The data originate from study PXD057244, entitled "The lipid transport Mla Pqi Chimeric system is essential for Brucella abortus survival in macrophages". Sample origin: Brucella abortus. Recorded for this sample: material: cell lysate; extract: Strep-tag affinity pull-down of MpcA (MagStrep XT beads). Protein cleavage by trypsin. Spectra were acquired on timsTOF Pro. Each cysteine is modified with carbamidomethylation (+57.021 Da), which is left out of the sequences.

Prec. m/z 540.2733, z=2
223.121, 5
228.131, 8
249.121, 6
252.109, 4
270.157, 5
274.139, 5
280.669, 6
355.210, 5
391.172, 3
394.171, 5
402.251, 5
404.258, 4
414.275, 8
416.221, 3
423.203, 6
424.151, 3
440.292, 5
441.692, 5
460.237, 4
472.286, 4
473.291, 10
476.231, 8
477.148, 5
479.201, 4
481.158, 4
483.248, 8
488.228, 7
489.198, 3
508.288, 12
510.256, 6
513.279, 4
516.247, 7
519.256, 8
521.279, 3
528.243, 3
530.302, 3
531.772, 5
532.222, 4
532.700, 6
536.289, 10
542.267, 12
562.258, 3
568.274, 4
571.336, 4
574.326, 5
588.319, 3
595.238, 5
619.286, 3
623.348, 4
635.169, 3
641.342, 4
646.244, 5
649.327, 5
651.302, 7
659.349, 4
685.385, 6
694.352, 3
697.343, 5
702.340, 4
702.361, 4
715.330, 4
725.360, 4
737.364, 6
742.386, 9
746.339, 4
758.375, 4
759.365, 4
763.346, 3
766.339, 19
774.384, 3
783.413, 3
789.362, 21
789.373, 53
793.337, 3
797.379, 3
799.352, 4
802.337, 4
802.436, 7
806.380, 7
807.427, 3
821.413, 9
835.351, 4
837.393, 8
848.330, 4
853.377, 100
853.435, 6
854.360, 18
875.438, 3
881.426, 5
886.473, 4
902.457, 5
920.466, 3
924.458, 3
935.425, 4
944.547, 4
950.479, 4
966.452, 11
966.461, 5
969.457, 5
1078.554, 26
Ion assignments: 423.20 is y3, 472.29 is y4-CH4SO, 519.26 is y4-NH3, 536.29 is y4, 651.30 is y5, 702.34 is y6-CH4SO, 766.34 is y6, 789.37 is y7-CH4SO, 835.35 is y7-H2O, 853.38 is y7, 902.46 is y8-CH4SO, 966.45 is y8
Matches:
  IISDDLTM(+15.99)R [99%]
PTMs: oxidation on M8 | Elemental formula: C44H78N12O17S | Mass error: -0.8 ppm | Intensity explained: 32% | Backbone bonds with an ion: 6 of 8 | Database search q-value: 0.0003 | Order not shown by the fragments: T7-R9